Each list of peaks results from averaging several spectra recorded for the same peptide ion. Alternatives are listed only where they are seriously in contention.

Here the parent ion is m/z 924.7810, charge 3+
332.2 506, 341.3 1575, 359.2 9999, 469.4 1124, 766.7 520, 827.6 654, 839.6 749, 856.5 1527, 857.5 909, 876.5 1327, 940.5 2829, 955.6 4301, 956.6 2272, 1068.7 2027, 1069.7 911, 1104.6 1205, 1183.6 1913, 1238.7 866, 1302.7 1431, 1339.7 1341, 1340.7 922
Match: KLVTDDPSVIDSSLAQYGDM[Oxidation]VYPDK
Conf.: fairly confident, 90%
Not ruled out: -
Modifications: oxidation on M20; Elemental formula: C121H190N28O44S; Calculated mass: 2771.3211 Da; Backbone bonds with an ion: 8 of 24; Stretches of unproven order: K1-V3, T4-S8, S12-L14, A15-Y17, G18-Y22, P23-K25
Identified fragments:
- 359.2: y3
- 955.6: b9
- 940.5: y8
- 956.6: b9 isotope
- 1068.7: b10
- 1183.6: b11
- 341.3: b3
- 856.5: b8
- 1302.7: y11
- 1339.7: b13-H2O
- 469.4: b9-H2O²⁺
- 1340.7: b13-H2O isotope
- 1069.7: b10 isotope
- 857.5: b8 isotope
- 839.6: b8-NH3

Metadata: Taxon: Zea mays. Fragmentation = HCD. MS2 resolution: low (0.5 m/z tolerance).